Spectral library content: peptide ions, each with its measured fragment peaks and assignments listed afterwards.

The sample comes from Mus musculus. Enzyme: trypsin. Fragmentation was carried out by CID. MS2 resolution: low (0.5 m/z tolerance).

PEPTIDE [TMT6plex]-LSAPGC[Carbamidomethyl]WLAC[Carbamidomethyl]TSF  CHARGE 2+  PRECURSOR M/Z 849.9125
430.28 12 b2
501.34 47 b3
514.33 15 y4
585.30 15 y5
673.57 8
678.32 27
698.27 12 y6
723.89 11
749.42 14
758.37 100
759.17 11
767.39 28
768.12 12
795.39 61
799.79 9
800.72 9
802.75 11
803.65 9
806.39 8
812.46 13
814.57 10
818.91 14
823.04 16
828.16 14
829.32 23
832.02 51
835.28 21
838.12 25
840.79 11 p-H2O++
924.72 9
1001.60 20 b7
1040.32 8
1044.50 8 y8
1114.60 45 b8
1185.64 43 b9
1198.56 68 y10
1199.49 8 y10 iso1
1269.54 11 y11
1345.74 16 b10
1356.68 15 y12
How sure: confident

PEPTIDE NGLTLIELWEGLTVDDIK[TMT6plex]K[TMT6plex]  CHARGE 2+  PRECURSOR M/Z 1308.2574
706.41 21
733.52 22 y2
837.58 14 b8-NH3
846.67 56 y3
854.57 17 b8
881.72 21 y11++
911.56 11
961.68 73 y4
993.47 14
1022.51 10 b9-H2O
1023.68 20
1038.41 11
1040.53 15 b9
1059.16 14 y14++
1076.71 52 y5
1151.56 14 b10-H2O
1157.18 10 y16-H2O++
1166.17 16 y16++
1169.55 23 b10
1175.77 22 y6
1222.90 10 y17++
1226.58 16 b11
1231.23 14
1242.72 10
1254.59 12
1276.79 100 y7
1277.79 13 y7 iso1
1290.46 53
1292.87 13
1295.22 10
1339.78 11 b12
1389.90 12 y8
1422.88 15
1434.55 18
1446.94 82 y9
1532.92 11
1558.04 21
1575.94 44 y10
1762.02 81 y11
1875.00 37 y12
How sure: confident

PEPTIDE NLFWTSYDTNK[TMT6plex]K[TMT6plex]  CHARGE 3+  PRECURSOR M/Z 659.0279
200.08 5 a2
375.26 21 b3 or b6++
376.27 16
474.80 10 y4++
532.36 10 y5++
533.29 4
561.32 10 b4
571.12 6
577.45 7
583.39 12 y10+++
604.17 18
605.32 6
613.91 14 y6++
615.04 6
623.22 6
627.04 7
638.70 42
641.32 11
642.33 6
643.12 46
644.39 8 b5-H2O
647.28 34
648.49 7
650.03 19
651.30 5
653.06 7 p-H2O+++
685.23 8
704.33 8
707.92 49 y8++
746.99 4
780.88 5
791.91 11
800.93 100
802.17 7
856.02 6
865.65 8 y10-H2O++
874.59 76 y10++
905.75 7
970.29 6
1027.51 5 b8
How sure: confident

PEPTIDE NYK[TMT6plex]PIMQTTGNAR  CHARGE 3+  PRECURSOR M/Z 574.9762
230.25 15
318.18 14 b3++
417.33 14 y4
423.25 16 b5++
473.32 11
488.91 28 b6++
503.66 31
518.20 13 y5
529.21 47
536.03 18 y10-H2O++
540.03 18
542.68 17
544.95 100 y10++
552.97 41 b7++
553.71 21
554.95 26
557.11 59
558.24 20
559.56 11
560.41 21
561.26 11
563.17 33
563.93 11
565.93 59
567.22 14
569.02 33 p-H2O+++
593.00 15
603.39 22 b8++
619.38 14 y6
627.81 15
635.45 55 b3
647.15 37
676.44 25
677.36 17
713.91 28
714.90 60
723.40 18 y11++
747.47 25 y7
878.39 25 y8
1088.57 23 y10
How sure: confident